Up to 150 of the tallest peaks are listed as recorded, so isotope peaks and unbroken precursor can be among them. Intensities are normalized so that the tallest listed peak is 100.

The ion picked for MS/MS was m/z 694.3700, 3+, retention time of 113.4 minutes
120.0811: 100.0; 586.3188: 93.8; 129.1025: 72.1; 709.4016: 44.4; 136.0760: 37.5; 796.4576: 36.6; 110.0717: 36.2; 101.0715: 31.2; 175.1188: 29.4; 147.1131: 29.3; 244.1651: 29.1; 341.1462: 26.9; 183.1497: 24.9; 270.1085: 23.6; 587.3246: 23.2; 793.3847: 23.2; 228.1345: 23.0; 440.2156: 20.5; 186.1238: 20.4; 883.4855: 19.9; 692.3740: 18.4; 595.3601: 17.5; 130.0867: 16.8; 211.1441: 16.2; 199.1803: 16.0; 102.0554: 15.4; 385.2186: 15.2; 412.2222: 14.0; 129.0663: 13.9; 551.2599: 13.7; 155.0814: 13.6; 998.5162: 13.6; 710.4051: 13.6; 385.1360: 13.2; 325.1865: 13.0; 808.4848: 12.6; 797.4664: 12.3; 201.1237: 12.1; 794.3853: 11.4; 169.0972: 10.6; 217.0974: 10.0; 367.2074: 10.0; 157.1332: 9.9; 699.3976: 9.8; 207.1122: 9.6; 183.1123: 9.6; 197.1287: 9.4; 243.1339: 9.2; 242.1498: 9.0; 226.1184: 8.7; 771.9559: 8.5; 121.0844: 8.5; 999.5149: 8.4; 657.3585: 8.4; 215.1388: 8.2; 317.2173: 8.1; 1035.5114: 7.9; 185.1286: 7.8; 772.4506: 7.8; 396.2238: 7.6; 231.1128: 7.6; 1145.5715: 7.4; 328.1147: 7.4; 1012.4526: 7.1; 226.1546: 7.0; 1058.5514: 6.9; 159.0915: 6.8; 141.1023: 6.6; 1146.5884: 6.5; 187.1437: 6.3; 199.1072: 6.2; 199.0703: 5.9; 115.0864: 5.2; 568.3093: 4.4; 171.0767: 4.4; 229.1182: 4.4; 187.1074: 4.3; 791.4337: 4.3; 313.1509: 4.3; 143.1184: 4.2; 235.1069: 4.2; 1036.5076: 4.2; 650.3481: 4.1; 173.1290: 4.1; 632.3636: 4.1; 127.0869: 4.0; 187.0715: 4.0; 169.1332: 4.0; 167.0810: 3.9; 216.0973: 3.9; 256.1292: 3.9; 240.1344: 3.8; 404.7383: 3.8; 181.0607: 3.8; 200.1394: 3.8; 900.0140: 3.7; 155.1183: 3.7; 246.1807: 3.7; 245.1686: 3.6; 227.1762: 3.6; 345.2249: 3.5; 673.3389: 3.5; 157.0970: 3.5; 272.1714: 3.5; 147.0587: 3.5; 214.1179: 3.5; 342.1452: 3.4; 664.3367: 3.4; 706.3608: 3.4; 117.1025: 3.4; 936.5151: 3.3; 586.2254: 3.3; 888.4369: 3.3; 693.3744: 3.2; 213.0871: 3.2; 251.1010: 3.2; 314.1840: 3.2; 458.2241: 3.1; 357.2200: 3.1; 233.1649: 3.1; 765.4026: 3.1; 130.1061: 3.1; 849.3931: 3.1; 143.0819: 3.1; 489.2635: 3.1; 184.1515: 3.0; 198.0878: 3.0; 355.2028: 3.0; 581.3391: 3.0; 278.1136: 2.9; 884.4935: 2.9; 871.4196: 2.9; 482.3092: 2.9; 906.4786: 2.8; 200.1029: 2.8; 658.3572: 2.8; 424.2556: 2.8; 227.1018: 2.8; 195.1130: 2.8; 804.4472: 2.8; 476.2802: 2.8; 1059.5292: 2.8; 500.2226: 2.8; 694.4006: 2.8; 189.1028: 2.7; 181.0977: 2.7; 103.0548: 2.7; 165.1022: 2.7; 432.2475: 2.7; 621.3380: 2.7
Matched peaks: 147.1131 (y1 +K) | 246.1807 (y2 +V) | 317.2173 (y3 +A) | 432.2475 (y4 +D) | 489.2635 (y5 +G) | 586.3188 (y6 +P) | 699.3976 (y7 +L) | 796.4576 (y8 +P) | 883.4855 (y9 +S) | 998.5162 (y10 +N(+0.98)) | 1145.5715 (y11 +F) | 129.0663 (b2 +GA) | 314.1840 (b4 +GK) | 385.2186 (b5 +A) | 595.3601 (b7 +PL) | 709.4016 (b8 +N) | 355.2028 (b8++) | 404.7383 (b9++ +V) | 936.5151 (b10 +Q) | 129.1025 (y1-H2O) | 130.0867 (y1-NH3) | 568.3093 (y6-H2O) | 367.2074 (b5-H2O) | 692.3740 (b8-NH3) | 791.4337 (b9-NH3) | 396.2238 (b9-NH3++) | 101.0715 (a2) | 270.1085 (internal PGD) | 325.1865 (internal PLN) | 341.1462 (internal PGDA) | 424.2556 (internal PLNV) | 440.2156 (internal PGDAV) | 120.0811 (imm F) | 121.0844 (imm F isotope) | 130.1061 (y1-H2O isotope) | 587.3246 (y6 isotope) | 693.3744 (b8-NH3 isotope) | 710.4051 (b8 isotope) | 797.4664 (y8 isotope) | 884.4935 (y9 isotope) | 999.5149 (y10 isotope)
ID: GAGKAPLNVQFN(+0.98)SPLPGDAVK
Conf.: high
Close rivals: none close
Modifications: deamidation on N12
Elemental formula: C93H149N25O29
Monoisotopic mass: 2080.0953 Da
Share of listed intensity explained: 49%
Bond coverage: 17 of 20
Protein match: Filamin-B (FLNB, O75369)
Location: 874-894
Order taken from the database: G1-A2, G3-K4, P6-L7

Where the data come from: Material from Homo sapiens was analysed. The sample: strain: primary human umbilical vein endothelial cells (HUVEC); material: cells; extract: nuclear protein fraction; treatment: untreated control; method: Q Exactive, data-dependent label-free. Proteins were proteolysed with trypsin. Ion dissociation was performed by HCD.